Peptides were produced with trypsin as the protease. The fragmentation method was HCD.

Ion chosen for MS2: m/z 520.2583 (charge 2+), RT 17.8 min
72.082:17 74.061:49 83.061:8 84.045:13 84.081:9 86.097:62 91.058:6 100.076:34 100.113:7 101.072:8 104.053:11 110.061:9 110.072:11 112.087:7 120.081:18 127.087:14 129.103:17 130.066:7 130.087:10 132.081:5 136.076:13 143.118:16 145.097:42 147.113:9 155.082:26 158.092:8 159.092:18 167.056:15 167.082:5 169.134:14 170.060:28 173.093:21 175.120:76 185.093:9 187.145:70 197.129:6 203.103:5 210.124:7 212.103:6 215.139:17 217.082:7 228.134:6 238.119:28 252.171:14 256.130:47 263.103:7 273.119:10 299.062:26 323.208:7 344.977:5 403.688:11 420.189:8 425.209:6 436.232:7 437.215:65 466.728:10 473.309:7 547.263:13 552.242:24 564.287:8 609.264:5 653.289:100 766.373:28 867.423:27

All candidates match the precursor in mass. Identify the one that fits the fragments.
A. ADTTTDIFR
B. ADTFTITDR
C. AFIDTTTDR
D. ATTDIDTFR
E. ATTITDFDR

Option E. A count of matched b and y ions gives 1 for A, 1 for B, 1 for C, 4 for D and 7 for E.

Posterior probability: 99%
Fragment annotation: 653.289 (y5), 175.120 (y1), 187.145 (int(TI-28)), 437.215 (y3), 86.097 (imm. L/I), 74.061 (imm. T), 256.130 (b3-18), 145.097 (a2), 766.373 (y6), 867.423 (y7), 155.082 (b2-18), 552.242 (y4), 173.093 (b2), 120.081 (imm. F), 215.139 (int(TI)), 273.119 (y2-17), 185.093 (int(TT-18)), 158.092 (y1-17), 420.189 (y3-17), 217.082 (int(TD)), 112.087 (imm. R-17), 263.103 (int(DF)), 425.209 (y7-18(2+)), 197.129 (int(TI-18)), 203.103 (int(TT))